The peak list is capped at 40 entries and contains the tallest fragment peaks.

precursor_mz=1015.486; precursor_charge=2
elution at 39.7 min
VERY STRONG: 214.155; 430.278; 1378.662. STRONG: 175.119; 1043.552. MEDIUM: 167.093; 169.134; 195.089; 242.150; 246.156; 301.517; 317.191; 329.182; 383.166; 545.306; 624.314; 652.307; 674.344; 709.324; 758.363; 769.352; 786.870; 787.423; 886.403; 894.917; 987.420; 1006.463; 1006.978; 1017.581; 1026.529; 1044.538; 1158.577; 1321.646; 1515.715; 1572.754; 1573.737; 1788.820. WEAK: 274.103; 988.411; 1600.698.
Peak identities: 167.093 int GH-CO, 175.119 y1, 195.089 int GH, 214.155 a2, 242.150 b2, 246.156 y2, 274.103 int SEG, 317.191 y3, 329.182 b3, 430.278 y4, 545.306 y5, 624.314 a6, 652.307 b6, 674.344 y6, 709.324 b7, 758.363 y13++, 786.870 y14++, 787.423 y7, 886.403 y16-NH3++, 894.917 y16++, 987.420 b9, 1006.463 prec-H2O++, 1006.978 prec-NH3++, 1026.529 y9-NH3, 1043.552 y9, 1158.577 y10, 1321.646 y11, 1378.662 y12, 1515.715 y13, 1572.754 y14, 1600.698 b14, 1788.820 y16
ID: [+57.0215]-AISEGHGYDQQLEDLAAR [fair]
Measured neutral mass: 2028.957 Da

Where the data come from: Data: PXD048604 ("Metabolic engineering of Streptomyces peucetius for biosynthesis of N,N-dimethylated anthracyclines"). Organism: Streptomyces peucetius subsp. caesius. Enzyme used for proteolysis: trypsin. Fragmentation by HCD; spectra measured on Q Exactive HF.